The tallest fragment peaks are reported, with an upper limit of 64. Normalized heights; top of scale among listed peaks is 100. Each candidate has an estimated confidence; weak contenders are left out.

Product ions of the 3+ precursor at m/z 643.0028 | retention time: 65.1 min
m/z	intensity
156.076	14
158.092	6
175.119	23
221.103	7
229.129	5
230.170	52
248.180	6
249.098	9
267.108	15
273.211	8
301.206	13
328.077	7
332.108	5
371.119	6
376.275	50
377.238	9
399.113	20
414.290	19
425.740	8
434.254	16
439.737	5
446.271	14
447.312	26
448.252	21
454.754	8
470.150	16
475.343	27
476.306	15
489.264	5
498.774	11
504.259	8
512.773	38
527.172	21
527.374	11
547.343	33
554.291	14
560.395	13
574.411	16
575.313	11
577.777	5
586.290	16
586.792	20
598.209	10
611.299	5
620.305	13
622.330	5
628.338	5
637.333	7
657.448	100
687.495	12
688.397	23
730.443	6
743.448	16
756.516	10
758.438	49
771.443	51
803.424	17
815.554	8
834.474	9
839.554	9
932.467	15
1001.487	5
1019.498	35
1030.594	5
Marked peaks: {"y1 +R": 175.119, "y4 +SLA": 446.271, "y5 +E": 575.313, "y6 +I": 688.397, "y7 +D": 803.424, "y8 +E": 932.467, "y9 +S": 1019.498, "b1 +[TMT6plex]-A": 301.206, "b2 +L": 414.290, "b3 +L": 527.374, "b5 +DE": 771.443, "b6 2+ +H": 454.754, "b9 2+ +SED": 620.305, "y1-NH3": 158.092, "y2-NH3": 229.129, "y9-H2O": 1001.487, "b7-H2O 2+": 489.264, "b9-H2O 2+": 611.299, "a1": 273.211, "a5": 743.448, "p-NH3 3+": 637.333, "internal SED": 332.108, "intact tag": 230.170}
First choice: [TMT6plex]-ALLDEHSEDIESLAR, probability 99%
Calculated monoisotopic mass: 1925.9897 Da; Matched intensity: 34%; Bond coverage: 11 of 14; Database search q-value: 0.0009; Source protein: Dishevelled associated activator of morphogenesis, isoform D (DAAM, M9MSM5); Location: 1086-1100; Organism: Drosophila melanogaster
Looks chimeric with: [TMT6plex]-FVAPNHEM[Oxidation]VPLAK[TMT6plex] (3+), giving y1 376.275, y2 447.312, b2 476.306, b3 547.343, y3 560.395, y4 657.448, y5 756.516, b5 758.438

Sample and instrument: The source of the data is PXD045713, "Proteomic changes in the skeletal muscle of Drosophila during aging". Biological source: Drosophila melanogaster. Sample conditions: run type: fraction series; strain: w1118; material: thorax (skeletal muscle), male; mixed conditions: age 1 week and 8 weeks; fraction: 4. Digestion was done with trypsin. Fragment spectra were generated by HCD and measured on Orbitrap Fusion.